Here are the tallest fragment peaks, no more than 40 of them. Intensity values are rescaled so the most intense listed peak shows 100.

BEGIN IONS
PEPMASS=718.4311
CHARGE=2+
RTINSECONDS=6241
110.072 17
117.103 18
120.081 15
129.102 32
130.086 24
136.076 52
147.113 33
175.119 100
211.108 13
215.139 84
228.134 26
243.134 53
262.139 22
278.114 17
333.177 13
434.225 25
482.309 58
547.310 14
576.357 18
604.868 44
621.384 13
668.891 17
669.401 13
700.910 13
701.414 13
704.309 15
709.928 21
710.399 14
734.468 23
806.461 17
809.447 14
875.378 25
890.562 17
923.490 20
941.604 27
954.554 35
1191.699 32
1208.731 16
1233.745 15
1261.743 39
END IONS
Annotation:
ion	m/z
y1+ +R	175.119
y4+ +PPL	482.309
y10++	576.357
y11+ +G	1208.731
y11++	604.868
y12++ +Q	668.891
b2+ +VQ	228.134
b9+	954.554
b12+ +PPL	1261.743
y5-NH3+	621.384
y6-NH3+	734.468
y8-NH3+	890.562
y11-NH3+	1191.699
b2-NH3+	211.108
a12+	1233.745
immonium F	120.081
Leading candidate: VQGPFGVIRPPLR - probable, 90%
Modified residues: none | Chemical formula: C67H110N20O15 | Calculated mass: 1434.8460 Da | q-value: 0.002 | Order not shown by the fragments: P4-R9, P10-L12

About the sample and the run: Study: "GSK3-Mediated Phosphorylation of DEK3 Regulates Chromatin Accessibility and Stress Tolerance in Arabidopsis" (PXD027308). In terms of species, the sample is from Arabidopsis thaliana. Conditions of this sample: material: seedling nuclei; time: 10 days old; genotype: DEK3-GFP wild type; treatment: GFP immunoprecipitation; extract: anti-GFP pull-down of cross-linked nuclear extract. Digestion enzyme: trypsin. MS instrument: Q Exactive | fragmentation: HCD.